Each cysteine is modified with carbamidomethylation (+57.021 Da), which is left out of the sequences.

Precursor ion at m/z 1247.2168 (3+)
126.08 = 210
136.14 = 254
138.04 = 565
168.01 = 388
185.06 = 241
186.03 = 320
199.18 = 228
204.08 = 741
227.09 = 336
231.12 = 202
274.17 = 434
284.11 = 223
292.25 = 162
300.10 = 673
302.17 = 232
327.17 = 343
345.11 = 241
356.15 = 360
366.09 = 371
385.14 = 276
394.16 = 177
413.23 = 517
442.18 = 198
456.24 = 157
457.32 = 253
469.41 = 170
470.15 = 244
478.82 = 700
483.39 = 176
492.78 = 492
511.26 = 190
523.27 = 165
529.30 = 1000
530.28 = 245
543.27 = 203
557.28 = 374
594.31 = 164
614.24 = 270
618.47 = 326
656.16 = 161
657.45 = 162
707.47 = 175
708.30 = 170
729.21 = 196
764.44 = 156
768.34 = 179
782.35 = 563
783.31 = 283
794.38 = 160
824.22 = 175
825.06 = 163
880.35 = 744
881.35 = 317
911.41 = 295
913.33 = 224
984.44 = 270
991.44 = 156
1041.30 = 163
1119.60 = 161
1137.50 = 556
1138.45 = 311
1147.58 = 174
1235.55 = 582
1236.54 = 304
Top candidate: no peptide assigned
Neutral mass: 3738.629 Da

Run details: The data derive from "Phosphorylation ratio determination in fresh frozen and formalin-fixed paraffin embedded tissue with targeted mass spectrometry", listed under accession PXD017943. This sample is of Homo sapiens origin. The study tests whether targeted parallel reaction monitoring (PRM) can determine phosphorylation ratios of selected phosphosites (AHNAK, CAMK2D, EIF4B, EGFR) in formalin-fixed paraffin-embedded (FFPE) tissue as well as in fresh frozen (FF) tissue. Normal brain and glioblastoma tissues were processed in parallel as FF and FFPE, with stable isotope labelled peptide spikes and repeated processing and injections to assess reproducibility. Experimental condition: material: fresh frozen brain tissue; clinical group: normal brain. Analysis was carried out on Orbitrap Fusion Lumos. Expect fragment mass errors of up to 0.5 m/z.